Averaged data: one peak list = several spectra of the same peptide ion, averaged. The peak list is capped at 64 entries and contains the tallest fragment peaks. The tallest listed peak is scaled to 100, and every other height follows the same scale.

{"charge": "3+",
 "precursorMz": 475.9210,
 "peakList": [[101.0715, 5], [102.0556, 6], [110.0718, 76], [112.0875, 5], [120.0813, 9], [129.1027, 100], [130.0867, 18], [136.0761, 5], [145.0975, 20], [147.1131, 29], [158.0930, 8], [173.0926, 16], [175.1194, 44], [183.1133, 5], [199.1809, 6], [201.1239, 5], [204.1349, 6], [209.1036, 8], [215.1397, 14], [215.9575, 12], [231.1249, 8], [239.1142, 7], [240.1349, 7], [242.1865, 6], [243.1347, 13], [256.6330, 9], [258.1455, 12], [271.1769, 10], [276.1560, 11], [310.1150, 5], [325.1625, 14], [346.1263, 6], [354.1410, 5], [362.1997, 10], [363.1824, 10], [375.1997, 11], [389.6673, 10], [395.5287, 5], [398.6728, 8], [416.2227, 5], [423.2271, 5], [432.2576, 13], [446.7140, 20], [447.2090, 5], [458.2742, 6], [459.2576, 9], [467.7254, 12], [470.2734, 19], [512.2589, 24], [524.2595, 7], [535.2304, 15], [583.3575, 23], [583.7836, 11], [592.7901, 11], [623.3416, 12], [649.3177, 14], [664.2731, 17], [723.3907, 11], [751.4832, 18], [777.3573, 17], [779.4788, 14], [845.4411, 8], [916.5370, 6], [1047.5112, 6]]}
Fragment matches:
147.1131	y1 +K
276.1560	y2 +E
623.3416	y5 +FSI
416.2227	y7^2 +AH
1047.5112	y9 +TD
524.2595	y9^2
592.7901	y10^2 +H
395.5287	y10^3
242.1865	b2 +LK
129.1027	y1-H2O
130.0867	y1-NH3
258.1455	y2-H2O
583.7836	y10-H2O^2
354.1410	int. HTD
102.0556	Imm-E
110.0718	Imm-H
120.0813	Imm-F
Best hit: LKHTDAHFSIEK (high, 99%)
Modifications: none
Calculated mass: 1424.7412 Da
Intensity explained: 38%

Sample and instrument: The sample under study is from Escherichia coli. Fragmentation method: HCD.